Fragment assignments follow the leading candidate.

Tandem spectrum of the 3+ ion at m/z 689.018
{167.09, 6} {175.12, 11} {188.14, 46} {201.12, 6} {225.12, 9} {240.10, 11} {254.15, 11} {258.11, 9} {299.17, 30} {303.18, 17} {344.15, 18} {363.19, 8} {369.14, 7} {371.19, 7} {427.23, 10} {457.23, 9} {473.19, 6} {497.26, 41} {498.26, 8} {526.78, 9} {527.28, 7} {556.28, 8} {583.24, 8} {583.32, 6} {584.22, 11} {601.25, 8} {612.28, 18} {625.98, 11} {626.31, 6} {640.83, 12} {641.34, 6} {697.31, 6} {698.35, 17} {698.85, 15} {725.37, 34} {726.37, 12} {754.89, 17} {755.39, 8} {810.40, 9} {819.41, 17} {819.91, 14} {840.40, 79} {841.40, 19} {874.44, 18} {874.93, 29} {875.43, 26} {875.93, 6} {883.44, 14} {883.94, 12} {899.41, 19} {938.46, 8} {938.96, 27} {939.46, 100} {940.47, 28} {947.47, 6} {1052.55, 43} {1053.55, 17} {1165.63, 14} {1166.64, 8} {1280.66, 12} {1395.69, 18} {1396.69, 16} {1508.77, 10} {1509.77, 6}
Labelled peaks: -
Best match: not identified
Precursor neutral mass: 2064.032 Da

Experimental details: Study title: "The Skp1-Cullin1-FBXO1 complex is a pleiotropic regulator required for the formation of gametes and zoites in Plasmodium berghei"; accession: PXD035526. The sample was obtained from Plasmodium berghei anka. Sample conditions: strain: ANKA; extract: anti-HA co-immunoprecipitation. Fragment tolerance: 0.5 m/z.